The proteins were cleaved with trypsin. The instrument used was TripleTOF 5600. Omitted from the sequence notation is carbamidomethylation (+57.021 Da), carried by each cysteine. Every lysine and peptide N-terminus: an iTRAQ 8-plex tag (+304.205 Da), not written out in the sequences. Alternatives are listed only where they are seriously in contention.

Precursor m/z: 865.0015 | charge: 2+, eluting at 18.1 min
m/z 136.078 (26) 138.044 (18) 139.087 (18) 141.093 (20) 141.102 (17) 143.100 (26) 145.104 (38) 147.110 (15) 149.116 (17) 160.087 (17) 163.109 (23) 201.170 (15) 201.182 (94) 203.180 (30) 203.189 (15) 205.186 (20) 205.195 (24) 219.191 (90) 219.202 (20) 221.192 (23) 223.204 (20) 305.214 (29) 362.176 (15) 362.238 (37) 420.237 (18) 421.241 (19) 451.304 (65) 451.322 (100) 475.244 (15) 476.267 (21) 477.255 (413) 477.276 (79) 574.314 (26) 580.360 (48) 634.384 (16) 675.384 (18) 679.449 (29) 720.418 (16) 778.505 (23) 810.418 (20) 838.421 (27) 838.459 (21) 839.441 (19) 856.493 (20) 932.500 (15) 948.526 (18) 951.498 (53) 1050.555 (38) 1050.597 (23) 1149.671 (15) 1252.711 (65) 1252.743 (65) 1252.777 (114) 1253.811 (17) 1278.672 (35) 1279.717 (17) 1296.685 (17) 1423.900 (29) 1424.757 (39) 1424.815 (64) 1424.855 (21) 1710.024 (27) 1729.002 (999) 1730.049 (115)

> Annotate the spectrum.
y1 +K at 451.32; y2 +E at 580.36; y4 +VV at 778.51; y8 at 1252.74; b1 +G at 362.24; b2 +D at 477.26; b3 +P at 574.31; b5 +TY at 838.42; b6 +L at 951.50; b7 +V at 1050.60; b9 +VE at 1278.67; y9-H2O++ at 675.38; prec-NH3++ at 856.49; prec at 1729.00; immonium Y at 136.08; intact tag at 305.21

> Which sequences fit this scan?
GDPTYLVVEK
Estimated confidence: 99%

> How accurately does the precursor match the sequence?
The error is -2.0 ppm, given a calculated m/z of 865.0032.

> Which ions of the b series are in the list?
b1, b2, b3, b5, b6, b7 and b9.

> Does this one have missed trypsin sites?
Missed cleavages: none.